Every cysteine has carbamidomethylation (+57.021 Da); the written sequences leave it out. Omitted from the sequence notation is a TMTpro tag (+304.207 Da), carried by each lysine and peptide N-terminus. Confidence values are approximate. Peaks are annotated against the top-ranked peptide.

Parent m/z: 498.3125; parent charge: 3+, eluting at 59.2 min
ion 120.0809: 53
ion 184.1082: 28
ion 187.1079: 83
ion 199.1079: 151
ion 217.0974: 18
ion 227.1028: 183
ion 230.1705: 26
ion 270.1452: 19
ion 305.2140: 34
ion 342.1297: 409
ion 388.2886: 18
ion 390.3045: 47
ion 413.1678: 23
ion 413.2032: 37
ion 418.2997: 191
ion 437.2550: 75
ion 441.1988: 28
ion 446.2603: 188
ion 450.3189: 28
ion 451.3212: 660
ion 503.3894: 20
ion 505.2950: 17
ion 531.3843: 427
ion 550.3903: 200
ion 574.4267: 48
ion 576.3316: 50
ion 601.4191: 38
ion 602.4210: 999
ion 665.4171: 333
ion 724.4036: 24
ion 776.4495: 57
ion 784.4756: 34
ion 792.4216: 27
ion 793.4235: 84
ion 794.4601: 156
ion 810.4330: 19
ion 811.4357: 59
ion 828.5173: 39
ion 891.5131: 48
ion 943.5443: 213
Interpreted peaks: 451.3212 [y1 +K], 550.3903 [y2 +V], 665.4171 [y3 +D], 794.4601 [y4 +E], 891.5131 [y5 +P], 446.2603 [y5^2], 418.2997 [b1 +L], 531.3843 [b2 +L], 602.4210 [b3 +A], 828.5173 [b5 +PE], 943.5443 [b6 +D], 776.4495 [y4-H2O], 437.2550 [y5-H2O^2], 390.3045 [a1], 503.3894 [a2], 574.4267 [a3], 199.1079 [int. PE-CO], 227.1028 [int. PE], 342.1297 [int. PED], 413.1678 [int. APED], 441.1988 [int. PEDV], 305.2140 [tag ion]
Match: LLAPEDVK (confidence 0.99)
Mods: only the fixed ones
Monoisotopic mass: 1491.9158 Da
Intensity explained: 87%
Source protein: BTB/POZ domain-containing protein KCTD16 (Kctd16, Q5DTY9)
Location: 121-128
Measured neutral mass: 1491.916 Da
Residues whose order the peaks leave open: none

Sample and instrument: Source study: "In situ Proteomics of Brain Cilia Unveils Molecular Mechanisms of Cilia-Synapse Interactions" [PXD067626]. The sample was sourced from Mus musculus. Recorded for this sample: extract: streptavidin-enriched biotinylated proteins; fraction: fraction 6. The digesting enzyme was trypsin. Fragmentation by HCD.